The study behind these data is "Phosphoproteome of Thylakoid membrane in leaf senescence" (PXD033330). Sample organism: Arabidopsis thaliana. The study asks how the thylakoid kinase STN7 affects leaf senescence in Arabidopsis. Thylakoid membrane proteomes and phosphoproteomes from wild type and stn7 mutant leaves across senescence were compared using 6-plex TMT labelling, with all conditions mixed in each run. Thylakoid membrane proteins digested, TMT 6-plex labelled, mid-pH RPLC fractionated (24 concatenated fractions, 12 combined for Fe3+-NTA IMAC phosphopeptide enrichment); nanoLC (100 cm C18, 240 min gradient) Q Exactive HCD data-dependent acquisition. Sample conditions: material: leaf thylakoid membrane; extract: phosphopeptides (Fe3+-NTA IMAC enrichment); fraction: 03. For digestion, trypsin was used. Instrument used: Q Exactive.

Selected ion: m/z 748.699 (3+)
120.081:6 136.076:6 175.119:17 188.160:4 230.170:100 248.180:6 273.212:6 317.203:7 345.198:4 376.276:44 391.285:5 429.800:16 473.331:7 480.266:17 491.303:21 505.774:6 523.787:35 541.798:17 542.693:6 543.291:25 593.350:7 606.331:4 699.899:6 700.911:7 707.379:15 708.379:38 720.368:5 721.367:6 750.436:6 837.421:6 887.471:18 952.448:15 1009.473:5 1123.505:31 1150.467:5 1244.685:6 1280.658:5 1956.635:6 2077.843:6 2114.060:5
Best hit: [+229.1629]-SYIDEDGNVAPM[+15.9949]TDDK[+229.1629]
Confidence: 99%
Molecular formula: C89[13C]8H152N20[15N]2O36S; Theoretical neutral mass: 2243.0669 Da; Measured neutral mass: 2243.075 Da
Fragment ions:
230.170 cleaved tag
376.276 y1
708.379 b4
1123.505 b8
491.303 y2
887.471 y6-CH4SO
480.266 b2
707.379 y4
952.448 b6
317.203 b1
593.350 b3
837.421 b5
136.076 immonium Y
1009.473 b7
606.331 y3